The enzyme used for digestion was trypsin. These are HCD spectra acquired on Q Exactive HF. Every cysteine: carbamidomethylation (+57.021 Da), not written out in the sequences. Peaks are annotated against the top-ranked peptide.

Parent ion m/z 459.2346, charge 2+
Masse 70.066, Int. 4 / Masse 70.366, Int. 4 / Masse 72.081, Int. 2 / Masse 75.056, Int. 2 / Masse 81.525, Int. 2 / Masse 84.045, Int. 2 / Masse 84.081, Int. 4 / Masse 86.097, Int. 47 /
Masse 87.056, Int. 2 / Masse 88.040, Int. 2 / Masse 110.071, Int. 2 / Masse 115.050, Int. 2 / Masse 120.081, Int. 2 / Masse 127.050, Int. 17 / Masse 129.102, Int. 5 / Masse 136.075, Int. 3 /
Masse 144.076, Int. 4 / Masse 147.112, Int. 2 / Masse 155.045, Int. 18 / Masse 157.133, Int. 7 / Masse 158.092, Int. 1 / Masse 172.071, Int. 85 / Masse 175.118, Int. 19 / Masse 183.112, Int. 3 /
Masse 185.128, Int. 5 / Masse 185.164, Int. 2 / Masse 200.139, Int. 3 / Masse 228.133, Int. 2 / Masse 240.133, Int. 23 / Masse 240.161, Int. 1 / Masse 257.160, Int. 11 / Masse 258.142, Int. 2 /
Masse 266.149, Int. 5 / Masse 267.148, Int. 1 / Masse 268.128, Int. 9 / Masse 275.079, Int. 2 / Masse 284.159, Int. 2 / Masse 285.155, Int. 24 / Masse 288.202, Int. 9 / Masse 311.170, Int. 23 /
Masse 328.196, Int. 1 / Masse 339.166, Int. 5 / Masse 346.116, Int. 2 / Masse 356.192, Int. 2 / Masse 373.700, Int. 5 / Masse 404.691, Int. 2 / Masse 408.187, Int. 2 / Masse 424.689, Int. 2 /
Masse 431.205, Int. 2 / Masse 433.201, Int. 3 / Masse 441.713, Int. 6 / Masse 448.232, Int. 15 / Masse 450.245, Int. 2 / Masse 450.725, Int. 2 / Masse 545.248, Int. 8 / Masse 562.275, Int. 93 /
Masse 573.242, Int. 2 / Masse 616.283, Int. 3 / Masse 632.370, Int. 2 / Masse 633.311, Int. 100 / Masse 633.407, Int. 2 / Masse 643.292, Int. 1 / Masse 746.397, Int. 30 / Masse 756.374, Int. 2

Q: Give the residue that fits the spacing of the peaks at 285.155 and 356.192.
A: The gap is 71.037, which matches alanine (A), residue mass 71.037.

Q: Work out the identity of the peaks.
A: y1 = 175.118, y2 = 288.202, y3 = 448.232, y4 = 562.275, y5 = 633.311, y6 = 746.397, y6^2+ = 373.700, b2 = 172.071, b3 = 285.155, b4 = 356.192, y1-17 = 158.092, y3-17 = 431.205, y4-17 = 545.248, y5-17 = 616.283, b2-17 = 155.045, b3-18 = 267.148, b3-17 = 268.128, b4-17 = 339.166, a2 = 144.076, a3 = 257.160, a4 = 328.196, int. LA-28 = 157.133, int. LA = 185.128, int. NL-28 = 200.139, int. NL = 228.133, int. NC = 275.079, int. ANC = 346.116, Imm-L/I = 86.097, Imm-N = 87.056

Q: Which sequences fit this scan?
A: GNLANCLR
ID confidence: 99%

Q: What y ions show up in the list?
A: y1, y2, y3, y4, y5 and y6.

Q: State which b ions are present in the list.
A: b2, b3 and b4.

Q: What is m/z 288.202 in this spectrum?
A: m/z 288.202: y2, the last 2 residues (LR), charge 1+.

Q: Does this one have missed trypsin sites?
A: Zero.